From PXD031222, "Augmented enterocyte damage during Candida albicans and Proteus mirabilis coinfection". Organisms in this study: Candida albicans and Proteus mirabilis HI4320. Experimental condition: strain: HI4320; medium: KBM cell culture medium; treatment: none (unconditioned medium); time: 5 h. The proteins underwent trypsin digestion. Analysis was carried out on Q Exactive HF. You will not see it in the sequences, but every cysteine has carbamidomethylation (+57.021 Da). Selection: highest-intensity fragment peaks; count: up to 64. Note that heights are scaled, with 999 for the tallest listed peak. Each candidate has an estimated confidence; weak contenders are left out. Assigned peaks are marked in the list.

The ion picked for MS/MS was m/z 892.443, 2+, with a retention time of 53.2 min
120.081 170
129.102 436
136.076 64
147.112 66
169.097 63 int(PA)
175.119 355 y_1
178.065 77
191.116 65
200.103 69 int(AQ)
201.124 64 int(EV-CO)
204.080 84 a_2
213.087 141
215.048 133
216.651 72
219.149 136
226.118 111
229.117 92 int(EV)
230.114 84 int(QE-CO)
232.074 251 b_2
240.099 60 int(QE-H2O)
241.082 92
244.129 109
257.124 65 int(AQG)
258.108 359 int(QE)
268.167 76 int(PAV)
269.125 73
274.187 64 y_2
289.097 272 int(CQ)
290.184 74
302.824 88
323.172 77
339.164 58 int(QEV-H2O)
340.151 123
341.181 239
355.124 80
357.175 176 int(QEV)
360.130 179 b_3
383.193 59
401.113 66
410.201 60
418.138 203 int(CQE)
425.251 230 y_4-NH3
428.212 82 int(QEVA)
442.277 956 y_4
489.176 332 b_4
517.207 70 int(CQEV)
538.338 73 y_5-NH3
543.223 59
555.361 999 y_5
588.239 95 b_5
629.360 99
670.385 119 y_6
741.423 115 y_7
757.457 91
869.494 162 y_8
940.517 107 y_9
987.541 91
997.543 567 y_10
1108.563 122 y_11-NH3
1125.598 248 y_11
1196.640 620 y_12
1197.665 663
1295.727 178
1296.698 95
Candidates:
- ACQEVAQGAQADIPAVR, 0.99
Molecular formula: C73H122N24O26S; Monoisotopic mass: 1782.8683 Da; Matched intensity: 66%; Cleavages seen: 14 of 16; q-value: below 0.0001; Observed mass: 1782.871 Da